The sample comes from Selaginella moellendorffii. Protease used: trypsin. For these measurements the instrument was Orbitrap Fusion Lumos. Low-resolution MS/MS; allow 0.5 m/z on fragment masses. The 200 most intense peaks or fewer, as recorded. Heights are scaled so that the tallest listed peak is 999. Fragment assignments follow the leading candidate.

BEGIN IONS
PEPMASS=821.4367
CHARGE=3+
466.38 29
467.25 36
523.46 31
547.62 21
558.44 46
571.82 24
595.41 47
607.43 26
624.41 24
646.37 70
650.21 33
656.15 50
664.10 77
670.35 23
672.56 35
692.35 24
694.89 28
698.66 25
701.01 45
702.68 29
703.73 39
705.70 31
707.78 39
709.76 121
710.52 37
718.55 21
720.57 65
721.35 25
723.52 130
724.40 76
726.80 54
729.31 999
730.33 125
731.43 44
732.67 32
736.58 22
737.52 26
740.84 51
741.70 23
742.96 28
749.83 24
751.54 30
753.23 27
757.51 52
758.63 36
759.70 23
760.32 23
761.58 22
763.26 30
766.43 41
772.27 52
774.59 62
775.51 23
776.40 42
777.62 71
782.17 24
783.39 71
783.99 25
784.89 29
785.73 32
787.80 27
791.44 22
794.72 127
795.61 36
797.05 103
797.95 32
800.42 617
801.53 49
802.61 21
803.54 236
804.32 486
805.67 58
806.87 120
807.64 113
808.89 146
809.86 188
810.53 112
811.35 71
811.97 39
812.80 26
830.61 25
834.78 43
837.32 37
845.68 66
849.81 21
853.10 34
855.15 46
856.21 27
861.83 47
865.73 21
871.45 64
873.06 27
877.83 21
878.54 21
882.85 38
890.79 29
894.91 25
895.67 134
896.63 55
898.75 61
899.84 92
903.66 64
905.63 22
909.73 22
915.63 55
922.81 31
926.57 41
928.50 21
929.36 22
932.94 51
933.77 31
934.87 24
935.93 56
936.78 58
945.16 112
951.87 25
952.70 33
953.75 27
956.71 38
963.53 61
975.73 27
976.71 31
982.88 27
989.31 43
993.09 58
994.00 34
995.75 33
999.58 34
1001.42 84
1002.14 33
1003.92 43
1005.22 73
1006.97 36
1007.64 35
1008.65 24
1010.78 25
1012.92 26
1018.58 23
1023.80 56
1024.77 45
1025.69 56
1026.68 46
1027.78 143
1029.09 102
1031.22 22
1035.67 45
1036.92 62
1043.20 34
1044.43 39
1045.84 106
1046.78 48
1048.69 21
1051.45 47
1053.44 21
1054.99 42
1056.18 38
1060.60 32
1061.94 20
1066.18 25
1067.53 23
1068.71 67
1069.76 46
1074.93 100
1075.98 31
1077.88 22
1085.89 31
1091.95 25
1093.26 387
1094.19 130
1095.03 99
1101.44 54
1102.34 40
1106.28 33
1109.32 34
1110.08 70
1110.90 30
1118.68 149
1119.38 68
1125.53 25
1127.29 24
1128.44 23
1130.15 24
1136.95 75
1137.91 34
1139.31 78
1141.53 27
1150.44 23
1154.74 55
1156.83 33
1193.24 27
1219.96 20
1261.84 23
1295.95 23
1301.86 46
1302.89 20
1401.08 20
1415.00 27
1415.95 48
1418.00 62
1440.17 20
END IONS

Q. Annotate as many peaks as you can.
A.
mz,ion
809.86,y15++
1027.78,b20++ or b10-H2O
895.67,y8
723.52,y6
794.72,y7
709.76,y13++
1045.84,b10
1074.93,y20++
1001.42,y19++
724.40,y6 isotope
774.59,b7
896.63,y8 isotope
1046.78,b10 isotope
795.61,y7 isotope
775.51,b7 isotope

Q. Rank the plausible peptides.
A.
* NLSFIQAASLPLAIQTAQEGFDK: 99%

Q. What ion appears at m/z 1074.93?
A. m/z 1074.93: y20++, the last 20 residues (FIQAASLPLAIQTAQEGFDK), charge 2+.